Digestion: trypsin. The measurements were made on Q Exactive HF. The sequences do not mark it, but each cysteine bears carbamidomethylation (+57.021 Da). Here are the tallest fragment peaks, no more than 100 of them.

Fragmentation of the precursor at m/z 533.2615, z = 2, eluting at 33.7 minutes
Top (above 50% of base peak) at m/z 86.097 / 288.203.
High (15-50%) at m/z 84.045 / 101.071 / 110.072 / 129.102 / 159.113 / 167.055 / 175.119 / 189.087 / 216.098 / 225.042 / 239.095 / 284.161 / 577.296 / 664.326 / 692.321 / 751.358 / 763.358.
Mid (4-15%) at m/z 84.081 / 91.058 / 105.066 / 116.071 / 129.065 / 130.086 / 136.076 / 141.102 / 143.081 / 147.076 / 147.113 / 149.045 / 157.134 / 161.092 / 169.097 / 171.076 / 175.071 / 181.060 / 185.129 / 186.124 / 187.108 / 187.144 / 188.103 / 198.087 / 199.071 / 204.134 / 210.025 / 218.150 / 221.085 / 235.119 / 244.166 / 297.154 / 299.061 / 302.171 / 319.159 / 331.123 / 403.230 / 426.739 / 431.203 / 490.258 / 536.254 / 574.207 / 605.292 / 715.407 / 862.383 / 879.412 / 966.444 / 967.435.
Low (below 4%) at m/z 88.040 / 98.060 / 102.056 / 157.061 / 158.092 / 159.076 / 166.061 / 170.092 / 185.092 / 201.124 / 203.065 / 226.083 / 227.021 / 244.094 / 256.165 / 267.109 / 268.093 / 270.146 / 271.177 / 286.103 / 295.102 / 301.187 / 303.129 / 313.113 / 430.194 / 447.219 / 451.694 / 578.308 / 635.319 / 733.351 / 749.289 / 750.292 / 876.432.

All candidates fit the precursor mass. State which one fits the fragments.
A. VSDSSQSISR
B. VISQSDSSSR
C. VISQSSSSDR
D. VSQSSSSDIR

D. Compare the matched b and y ions: 4 for A, 2 for B, 2 for C and 10 for D.

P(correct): 99%
Matched peaks: 84.05: immonium Q-NH3, 86.10: immonium L/I, 88.04: immonium D, 101.07: immonium Q, 158.09: y1-NH3+, 159.11: a2+, 169.10: b2-H2O+, 175.12: y1+, 187.11: b2+, 271.18: y2-NH3+, 288.20: y2+, 297.15: b3-H2O+, 303.13: internal SQS, 403.23: y3+, 431.20: y8-H2O++, 490.26: y4+, 577.30: y5+, 664.33: y6+, 733.35: y7-H2O+, 751.36: y7+, 862.38: y8-NH3+, 879.41: y8+, 966.44: y9+
Probably co-isolated: STIASASQDGK/2 at m/z 532.76, with 147.11: y1+, 189.09: b2+, 204.13: y2+, 302.17: b3+, 319.16: y3+, 447.22: y4+, 605.29: y6+, 692.32: y7+, 763.36: y8+